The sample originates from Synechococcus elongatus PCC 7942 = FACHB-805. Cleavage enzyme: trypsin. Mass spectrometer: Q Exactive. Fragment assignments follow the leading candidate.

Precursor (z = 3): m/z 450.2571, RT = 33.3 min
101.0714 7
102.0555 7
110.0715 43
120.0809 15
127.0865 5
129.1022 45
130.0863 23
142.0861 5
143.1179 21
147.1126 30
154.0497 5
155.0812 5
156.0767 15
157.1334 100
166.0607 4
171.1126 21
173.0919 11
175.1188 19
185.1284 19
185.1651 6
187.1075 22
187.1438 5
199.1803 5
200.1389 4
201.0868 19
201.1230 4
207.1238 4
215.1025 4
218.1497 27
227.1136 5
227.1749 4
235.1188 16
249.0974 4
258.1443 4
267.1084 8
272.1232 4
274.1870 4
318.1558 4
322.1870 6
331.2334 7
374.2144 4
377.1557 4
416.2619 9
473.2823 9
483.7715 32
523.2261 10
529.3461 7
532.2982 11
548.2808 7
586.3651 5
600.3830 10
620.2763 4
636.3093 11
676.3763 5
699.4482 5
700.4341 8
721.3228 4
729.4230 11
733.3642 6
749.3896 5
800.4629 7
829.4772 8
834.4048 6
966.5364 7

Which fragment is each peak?
  157.1334 a2
  129.1022 y1-H2O
  110.0715 Imm-H
  483.7715 y8²⁺
  147.1126 y1
  218.1497 y2
  130.0863 y1-NH3
  185.1284 b2
  235.1188 internal PH
  532.2982 y9²⁺
  523.2261 internal HEQQ
  267.1084 internal HE
  700.4341 y6
  829.4772 y7
  102.0555 Imm-E
  101.0714 Imm-Q
  331.2334 y3
  966.5364 y8
  733.3642 internal PHEQQL
  199.1803 internal LL-CO
  200.1389 y2-H2O
  620.2763 internal PHEQQ
  201.1230 y2-NH3
  207.1238 internal PH-CO
  227.1749 internal LL
  249.0974 internal HE-H2O

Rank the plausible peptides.
AITPHEQQLLAK 99%

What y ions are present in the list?
y1, y2, y3, y6, y7, y8 and y9.

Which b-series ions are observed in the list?
b2.

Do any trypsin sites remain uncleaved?
No missed sites.